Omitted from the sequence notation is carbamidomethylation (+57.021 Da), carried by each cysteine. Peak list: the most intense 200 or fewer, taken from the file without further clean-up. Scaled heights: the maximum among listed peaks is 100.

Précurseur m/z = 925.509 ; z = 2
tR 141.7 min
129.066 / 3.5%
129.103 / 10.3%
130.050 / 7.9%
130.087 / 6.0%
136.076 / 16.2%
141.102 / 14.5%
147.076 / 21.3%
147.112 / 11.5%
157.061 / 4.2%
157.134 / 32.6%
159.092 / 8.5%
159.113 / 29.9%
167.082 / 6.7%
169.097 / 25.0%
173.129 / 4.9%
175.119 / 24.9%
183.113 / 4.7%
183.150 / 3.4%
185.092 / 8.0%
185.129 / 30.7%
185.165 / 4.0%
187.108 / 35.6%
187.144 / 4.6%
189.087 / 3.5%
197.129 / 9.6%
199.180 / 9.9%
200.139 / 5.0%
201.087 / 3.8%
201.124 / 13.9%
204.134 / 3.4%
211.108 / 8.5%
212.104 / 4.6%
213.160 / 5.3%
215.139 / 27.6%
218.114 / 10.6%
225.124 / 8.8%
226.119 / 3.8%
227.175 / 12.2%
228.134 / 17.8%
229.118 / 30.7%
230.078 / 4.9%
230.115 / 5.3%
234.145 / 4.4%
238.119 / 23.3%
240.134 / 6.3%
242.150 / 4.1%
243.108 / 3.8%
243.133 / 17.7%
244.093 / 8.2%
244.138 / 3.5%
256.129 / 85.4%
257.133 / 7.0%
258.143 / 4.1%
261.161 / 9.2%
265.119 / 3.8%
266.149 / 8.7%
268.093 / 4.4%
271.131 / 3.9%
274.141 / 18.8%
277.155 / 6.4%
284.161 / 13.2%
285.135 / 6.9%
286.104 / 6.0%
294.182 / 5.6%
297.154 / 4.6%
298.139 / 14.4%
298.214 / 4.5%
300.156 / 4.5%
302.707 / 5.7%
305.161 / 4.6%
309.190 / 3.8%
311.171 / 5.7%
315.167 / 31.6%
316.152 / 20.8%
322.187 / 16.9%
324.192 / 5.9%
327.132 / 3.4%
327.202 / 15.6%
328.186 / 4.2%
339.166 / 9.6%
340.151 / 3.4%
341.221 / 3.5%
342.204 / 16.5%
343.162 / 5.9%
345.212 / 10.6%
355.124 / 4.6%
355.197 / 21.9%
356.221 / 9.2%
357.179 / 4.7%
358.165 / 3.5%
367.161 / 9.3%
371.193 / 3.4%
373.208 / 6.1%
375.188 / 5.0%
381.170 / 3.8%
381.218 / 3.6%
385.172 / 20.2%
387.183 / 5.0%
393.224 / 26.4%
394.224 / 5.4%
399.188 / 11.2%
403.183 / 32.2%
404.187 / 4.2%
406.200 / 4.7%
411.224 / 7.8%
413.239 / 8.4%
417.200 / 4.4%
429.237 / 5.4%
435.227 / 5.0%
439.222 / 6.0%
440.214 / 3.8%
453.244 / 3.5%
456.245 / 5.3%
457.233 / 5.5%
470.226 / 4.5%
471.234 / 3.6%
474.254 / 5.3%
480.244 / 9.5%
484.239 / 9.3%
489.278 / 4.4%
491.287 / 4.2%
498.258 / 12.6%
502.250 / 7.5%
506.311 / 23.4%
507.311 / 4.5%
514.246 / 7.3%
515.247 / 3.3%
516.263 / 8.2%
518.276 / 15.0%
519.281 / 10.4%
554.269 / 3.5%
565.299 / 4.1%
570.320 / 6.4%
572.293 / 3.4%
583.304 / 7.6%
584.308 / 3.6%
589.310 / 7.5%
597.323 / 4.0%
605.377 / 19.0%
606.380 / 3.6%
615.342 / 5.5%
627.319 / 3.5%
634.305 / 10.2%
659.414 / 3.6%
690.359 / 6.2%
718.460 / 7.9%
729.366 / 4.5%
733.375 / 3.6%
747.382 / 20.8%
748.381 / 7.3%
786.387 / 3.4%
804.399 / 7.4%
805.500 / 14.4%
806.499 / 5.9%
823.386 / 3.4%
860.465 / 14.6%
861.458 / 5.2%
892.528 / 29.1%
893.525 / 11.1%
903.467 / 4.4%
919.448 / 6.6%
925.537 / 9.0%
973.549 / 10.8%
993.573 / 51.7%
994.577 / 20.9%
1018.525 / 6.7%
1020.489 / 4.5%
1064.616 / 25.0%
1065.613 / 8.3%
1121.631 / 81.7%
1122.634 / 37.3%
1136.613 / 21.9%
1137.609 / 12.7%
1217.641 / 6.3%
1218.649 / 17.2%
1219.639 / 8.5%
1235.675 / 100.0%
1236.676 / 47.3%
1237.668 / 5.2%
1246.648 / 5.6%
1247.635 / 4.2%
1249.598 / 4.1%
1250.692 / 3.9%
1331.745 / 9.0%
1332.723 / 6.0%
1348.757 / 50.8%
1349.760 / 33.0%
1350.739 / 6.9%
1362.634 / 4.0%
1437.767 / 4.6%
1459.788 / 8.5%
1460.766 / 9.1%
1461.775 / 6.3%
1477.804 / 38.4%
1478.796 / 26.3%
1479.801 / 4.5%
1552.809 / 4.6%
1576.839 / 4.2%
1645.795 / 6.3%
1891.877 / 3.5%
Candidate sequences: {"VSSVELNGATSSIVLAFR": "firm, 99%"}
Modified residues: none | Chemical formula: C81H136N22O27 | Calculated mass: 1848.9945 Da | Bonds covered: 16 of 17 | From protein: Peptidase_M16 domain-containing protein (ucr-2.1, G5EDD1) | Precursor neutral mass: 1849.003 Da | Stretches of unproven order: V1-S2
Ion assignments: 129.066 = internal GA, 157.134 = internal LA-CO, 159.113 = a2, 169.097 = b2-H2O, 173.129 = internal SI-CO, 175.119 = y1, 183.113 = internal SI-H2O, 185.129 = internal LA, 185.165 = internal IV-CO, 187.108 = b2, 189.087 = internal TS, 200.139 = internal LN-CO, 201.124 = internal SI, 211.108 = internal VE-H2O, 212.104 = internal GAT-H2O, 213.160 = internal IV, 215.139 = internal EL-CO, 225.124 = internal EL-H2O, 228.134 = internal LN, 229.118 = internal VE, 230.115 = internal GAT, 243.108 = internal NGA, 243.133 = internal EL, 244.138 = internal EL M+1, 256.129 = b3-H2O, 257.133 = b3-H2O M+1, 274.141 = b3, 298.139 = internal SVE-H2O, 305.161 = y2-NH3, 316.152 = internal SVE, 322.187 = y2, 324.192 = internal VEL-H2O, 339.166 = internal ELN-H2O, 342.204 = internal VEL, 345.212 = a4, 355.197 = b4-H2O, 357.179 = internal ELN, 373.208 = b4, 393.224 = y3, 394.224 = y3 M+1, 403.183 = internal SSVE, 404.187 = internal SSVE M+1, 429.237 = internal SVEL, 456.245 = internal VELN, 474.254 = a5, 484.239 = b5-H2O, 489.278 = y4-NH3, 502.250 = b5, 506.311 = y4, 507.311 = y4 M+1, 597.323 = b6-H2O, 605.377 = y5, 606.380 = y5 M+1, 615.342 = b6, 718.460 = y6, 805.500 = y7, 806.499 = y7 M+1, 892.528 = y8, 893.525 = y8 M+1, 993.573 = y9, 994.577 = y9 M+1, 1064.616 = y10, 1065.613 = y10 M+1, 1121.631 = y11, 1122.634 = y11 M+1, 1218.649 = y12-NH3, 1235.675 = y12, 1236.676 = y12 M+1, 1331.745 = y13-NH3, 1348.757 = y13, 1349.760 = y13 M+1, 1459.788 = y14-H2O, 1460.766 = y14-NH3, 1461.775 = y14-NH3 M+1, 1477.804 = y14, 1478.796 = y14 M+1, 1479.801 = y14 M+2

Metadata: Species in the dataset: Caenorhabditis elegans and Homo sapiens. Protease for the digest: trypsin. Recorded with HCD fragmentation (instrument: Q Exactive HF).